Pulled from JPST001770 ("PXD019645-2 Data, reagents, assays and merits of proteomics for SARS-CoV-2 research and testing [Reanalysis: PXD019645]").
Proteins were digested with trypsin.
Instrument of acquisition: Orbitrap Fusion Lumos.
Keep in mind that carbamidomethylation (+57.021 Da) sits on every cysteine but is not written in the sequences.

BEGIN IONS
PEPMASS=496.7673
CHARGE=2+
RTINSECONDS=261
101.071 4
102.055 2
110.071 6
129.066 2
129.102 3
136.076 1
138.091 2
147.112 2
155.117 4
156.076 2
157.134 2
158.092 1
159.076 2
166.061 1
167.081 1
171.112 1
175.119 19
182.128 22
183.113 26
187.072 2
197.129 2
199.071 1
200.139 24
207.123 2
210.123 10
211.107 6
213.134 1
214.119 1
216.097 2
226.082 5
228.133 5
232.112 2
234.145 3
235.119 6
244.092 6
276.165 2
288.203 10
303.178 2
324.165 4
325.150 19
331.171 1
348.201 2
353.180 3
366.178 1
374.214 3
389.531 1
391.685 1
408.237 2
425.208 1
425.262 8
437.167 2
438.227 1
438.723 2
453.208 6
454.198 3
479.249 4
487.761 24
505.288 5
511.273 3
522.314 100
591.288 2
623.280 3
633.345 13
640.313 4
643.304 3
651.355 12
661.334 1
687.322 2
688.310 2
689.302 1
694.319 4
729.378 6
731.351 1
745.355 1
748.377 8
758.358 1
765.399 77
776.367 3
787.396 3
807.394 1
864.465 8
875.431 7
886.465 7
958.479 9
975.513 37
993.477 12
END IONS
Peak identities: a(1) = 101.071 | imm E = 102.055 | imm H = 110.071 | y(1)-NH3 = 158.092 | y(1) = 175.119 | a(2) = 200.139 | internal PH-CO = 207.123 | b(2)-H2O = 210.123 | b(2)-NH3 = 211.107 | internal VN = 214.119 | internal NE-CO = 216.097 | internal NE-H2O = 226.082 | b(2) = 228.133 | internal PH = 235.119 | internal NE = 244.092 | y(2) = 288.203 | b(3)-H2O = 324.165 | b(3)-NH3 = 325.150 | internal PHI = 348.201 | y(3)-NH3 = 408.237 | y(3) = 425.262 | b(4)-H2O = 453.208 | precursor-H2O++ = 487.761 | y(4)-NH3 = 505.288 | y(4) = 522.314 | y(5)-H2O = 633.345 | y(5) = 651.355 | b(6)-H2O = 687.322 | b(6)-NH3 = 688.310 | y(6)-NH3 = 748.377 | y(6) = 765.399 | y(7) = 864.465
Peptide call: QVNEPHIR
Confidence: 99%
Modifications: none; Error: +0.1 ppm; Backbone bonds with an ion: 7 of 7